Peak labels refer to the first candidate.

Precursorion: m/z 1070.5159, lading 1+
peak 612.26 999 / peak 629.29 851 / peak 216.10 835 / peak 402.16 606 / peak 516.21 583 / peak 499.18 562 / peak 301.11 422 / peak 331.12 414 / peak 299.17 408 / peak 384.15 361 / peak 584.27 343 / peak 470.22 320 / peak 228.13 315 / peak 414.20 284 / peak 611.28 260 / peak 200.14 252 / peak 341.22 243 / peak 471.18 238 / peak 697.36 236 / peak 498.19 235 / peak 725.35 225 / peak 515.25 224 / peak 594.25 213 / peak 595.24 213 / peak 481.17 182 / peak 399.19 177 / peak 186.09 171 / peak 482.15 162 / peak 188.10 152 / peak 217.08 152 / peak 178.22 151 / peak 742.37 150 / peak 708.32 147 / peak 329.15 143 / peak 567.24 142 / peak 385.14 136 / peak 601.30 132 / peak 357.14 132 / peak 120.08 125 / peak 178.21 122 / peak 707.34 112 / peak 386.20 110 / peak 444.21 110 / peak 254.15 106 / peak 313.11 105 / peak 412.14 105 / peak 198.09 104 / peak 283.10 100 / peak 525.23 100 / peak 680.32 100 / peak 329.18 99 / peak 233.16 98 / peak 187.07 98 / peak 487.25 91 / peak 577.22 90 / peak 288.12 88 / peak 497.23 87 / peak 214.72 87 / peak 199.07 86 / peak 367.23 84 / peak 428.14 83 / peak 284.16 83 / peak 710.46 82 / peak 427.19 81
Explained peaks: 120.08 [Imm-F]; 186.09 [int AN]; 187.07 [int DA]; 188.10 [a_2]; 199.07 [int TD-H2O]; 200.14 [int NI-CO]; 216.10 [b_2]; 217.08 [int TD]; 228.13 [int NI]; 288.12 [int TDA]; 299.17 [int ANI]; 301.11 [int DAN]; 329.15 [y_2]; 331.12 [b_3]; 341.22 [int NIL]; 384.15 [b_4-H2O]; 385.14 [b_4-NH3]; 402.16 [b_4]; 414.20 [int DANI]; 498.19 [b_5-H2O]; 499.18 [b_5-NH3]; 516.21 [b_5]; 611.28 [b_6-H2O]; 612.26 [b_6-NH3]; 629.29 [b_6]; 725.35 [b_7-NH3]; 742.37 [b_7]
Sequence: NTDANILFY (confident)
PTMs: none
Molecular formula: C49H71N11O16
Intensity explained: 64%
Bond coverage: 6 of 8
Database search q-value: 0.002
Protein match: Glycosyltransferase 8 domain-containing protein 2 (GLT8D2, Q9H1C3)
Measured neutral mass: 1069.509 Da
Order taken from the database: N1-T2, F8-Y9

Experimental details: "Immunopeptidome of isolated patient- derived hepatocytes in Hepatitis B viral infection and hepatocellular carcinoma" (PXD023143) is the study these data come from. The sample comes from Homo sapiens. Sample details: extract: HLA-I bound peptides (immunoprecipitation). The peptides were analyzed without enzymatic digestion. The spectra come from Orbitrap Fusion Lumos, and fragmentation was by HCD.